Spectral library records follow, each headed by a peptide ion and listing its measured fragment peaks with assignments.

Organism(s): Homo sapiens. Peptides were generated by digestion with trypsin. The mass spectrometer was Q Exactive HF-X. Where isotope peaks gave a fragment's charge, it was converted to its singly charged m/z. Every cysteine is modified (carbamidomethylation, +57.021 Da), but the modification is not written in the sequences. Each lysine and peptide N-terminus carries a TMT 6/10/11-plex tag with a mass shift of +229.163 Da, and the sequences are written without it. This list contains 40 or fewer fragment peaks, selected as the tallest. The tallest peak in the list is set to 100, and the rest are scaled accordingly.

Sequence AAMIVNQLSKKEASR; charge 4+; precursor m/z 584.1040
{101.0712, 6} "immonium Q", {104.0531, 6} "immonium M", {110.0716, 26}, {120.0812, 16},
{136.0762, 8}, {175.1195, 25} "y1", {214.1812, 6}, {230.1710, 71} "tag ion",
{248.1816, 9}, {301.2082, 10} "b1", {333.1892, 9} "y3", {343.2519, 5},
{372.2457, 24} "b2", {376.2768, 14}, {386.2649, 6}, {494.2841, 9},
{503.2859, 46} "b3", {588.3753, 6} "a4", {607.3665, 11}, {616.3710, 31} "b4",
{715.4418, 8} "b5", {801.4750, 5} "y5-H2O", {829.4828, 6} "b6", {1263.7802, 10} "y7",
{1264.6478, 19}, {1281.6736, 8}, {1376.8676, 10} "y8", {1504.9261, 5} "y9",
{1618.9708, 25} "y10", {1718.0402, 12} "y11", {1831.1257, 6} "y12", {1945.2092, 5},
{2020.1595, 14}, {2025.1693, 9}, {2033.2020, 10} "y14", {2160.2595, 20},
{2176.2754, 26}, {2178.2844, 56}, {2316.3801, 17}, {2333.4009, 100} "prec"
Confidence in the match: 0.99